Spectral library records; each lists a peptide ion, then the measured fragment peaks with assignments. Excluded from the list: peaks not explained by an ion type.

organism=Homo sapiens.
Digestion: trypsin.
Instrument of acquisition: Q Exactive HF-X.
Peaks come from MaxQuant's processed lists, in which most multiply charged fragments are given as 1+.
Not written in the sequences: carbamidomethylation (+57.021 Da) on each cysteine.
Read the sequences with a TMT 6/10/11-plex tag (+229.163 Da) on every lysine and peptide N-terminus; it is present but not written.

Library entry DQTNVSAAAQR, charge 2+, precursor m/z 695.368
• 101.071 → 14 (imm(Q))
• 112.087 → 20 (imm(R-NH3))
• 158.092 → 27 (y1-NH3)
• 175.119 → 200 (y1)
• 230.114 → 12 (internal SAA)
• 230.170 → 107 (intact tag)
• 286.151 → 36 (y2-NH3)
• 303.177 → 11 (y2)
• 345.197 → 93 (b1)
• 357.188 → 21 (y3-NH3)
• 374.215 → 11 (y3)
• 473.256 → 41 (b2)
• 516.288 → 11 (y5)
• 546.309 → 11 (a3)
• 574.303 → 23 (b3)
• 603.321 → 32 (y6)
• 670.336 → 23 (b4-H2O)
• 686.362 → 28 (parent-H2O²⁺)
• 688.346 → 65 (b4)
• 702.389 → 18 (y7)
• 759.420 → 18 (a5)
• 787.414 → 78 (b5)
• 799.406 → 10 (y8-NH3)
• 816.433 → 28 (y8)
• 856.436 → 65 (b6-H2O)
• 874.447 → 61 (b6)
• 917.482 → 50 (y9)
• 927.473 → 42 (b7-H2O)
• 945.484 → 42 (b7)
• 1016.521 → 49 (b8)
• 1028.514 → 19 (y10-NH3)
• 1045.538 → 93 (y10)
• 1087.559 → 41 (b9)
• 1389.728 → 999 (parent)
Certainty: 99%